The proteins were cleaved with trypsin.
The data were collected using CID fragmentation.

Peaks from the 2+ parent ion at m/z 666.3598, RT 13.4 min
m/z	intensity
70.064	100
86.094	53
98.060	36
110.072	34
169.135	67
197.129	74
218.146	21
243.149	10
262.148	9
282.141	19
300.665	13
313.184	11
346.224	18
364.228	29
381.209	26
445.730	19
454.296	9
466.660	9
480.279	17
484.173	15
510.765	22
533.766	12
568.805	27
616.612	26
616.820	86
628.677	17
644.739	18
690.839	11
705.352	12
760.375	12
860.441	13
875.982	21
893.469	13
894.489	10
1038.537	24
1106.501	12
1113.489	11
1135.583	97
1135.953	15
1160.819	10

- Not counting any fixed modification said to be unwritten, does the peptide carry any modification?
  No modifications to list.

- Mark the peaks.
  218.146: y2 +AK, 1038.537: y9, 1135.583: y10 +P, 616.820: y11^2+ +P, 197.129: b2 +VP, 381.209: b4 +PS, 480.279: b5 +V, 510.765: y9-H2O^2+, 169.135: a2, 282.141: internal PPS, 70.064: immonium P

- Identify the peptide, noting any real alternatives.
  {"VPPSVYRPSMAK": "almost certain, 98%"}

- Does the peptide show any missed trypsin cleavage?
  None present.

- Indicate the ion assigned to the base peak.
  m/z 70.064: immonium P, the immonium ion of proline.

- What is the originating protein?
  IQ domain-containing protein N (A0A9L0S995), residues 1396 to 1407 (not unique: other genes encoding it, 4).

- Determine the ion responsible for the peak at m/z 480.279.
  m/z 480.279 is due to b5, that is, the first 5 residues (VPPSV), charge 1+.